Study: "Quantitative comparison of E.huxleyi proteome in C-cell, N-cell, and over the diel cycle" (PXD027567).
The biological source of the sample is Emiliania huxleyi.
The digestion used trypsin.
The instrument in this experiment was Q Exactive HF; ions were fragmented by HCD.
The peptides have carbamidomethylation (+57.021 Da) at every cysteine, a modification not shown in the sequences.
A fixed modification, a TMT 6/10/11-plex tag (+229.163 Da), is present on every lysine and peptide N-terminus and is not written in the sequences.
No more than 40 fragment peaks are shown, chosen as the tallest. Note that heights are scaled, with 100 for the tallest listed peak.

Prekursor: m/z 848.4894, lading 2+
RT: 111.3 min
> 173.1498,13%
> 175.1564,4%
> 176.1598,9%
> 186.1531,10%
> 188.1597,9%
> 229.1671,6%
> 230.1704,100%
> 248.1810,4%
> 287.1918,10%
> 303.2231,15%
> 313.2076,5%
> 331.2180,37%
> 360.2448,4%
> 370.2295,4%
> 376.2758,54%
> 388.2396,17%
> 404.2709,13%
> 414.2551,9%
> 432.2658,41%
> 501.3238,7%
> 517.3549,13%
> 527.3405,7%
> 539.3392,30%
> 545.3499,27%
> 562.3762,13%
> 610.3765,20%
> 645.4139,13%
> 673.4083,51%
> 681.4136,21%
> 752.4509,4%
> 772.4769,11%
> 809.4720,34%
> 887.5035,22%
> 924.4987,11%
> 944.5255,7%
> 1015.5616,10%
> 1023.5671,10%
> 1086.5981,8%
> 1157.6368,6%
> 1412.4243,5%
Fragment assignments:
ion	m/z
y1 +K	376.2758
y2 +Y	539.3392
y3 +A	610.3765
y4 +A	681.4136
y5 +A	752.4509
y6 +G	809.4720
y7 +D	924.4987
y8 +V	1023.5671
b1 +T	331.2180
b2 +T	432.2658
b3 +L	545.3499
b4 +Q	673.4083
b5 +V	772.4769
b6 +D	887.5035
b7 +G	944.5255
b8 +A	1015.5616
b9 +A	1086.5981
b10 +A	1157.6368
b2-H2O	414.2551
b3-H2O	527.3405
a1	303.2231
a2	404.2709
a3	517.3549
a4	645.4139
intact tag	230.1704
Assignment: TTLQVDGAAAYK
Assignment confidence: 0.99
Also possible: none in contention
Modified residues: only the fixed ones
Calculated monoisotopic mass: 1694.9609 Da
Matched intensity: 83%
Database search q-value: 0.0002
Observed mass: 1694.964 Da
Order not shown by the fragments: none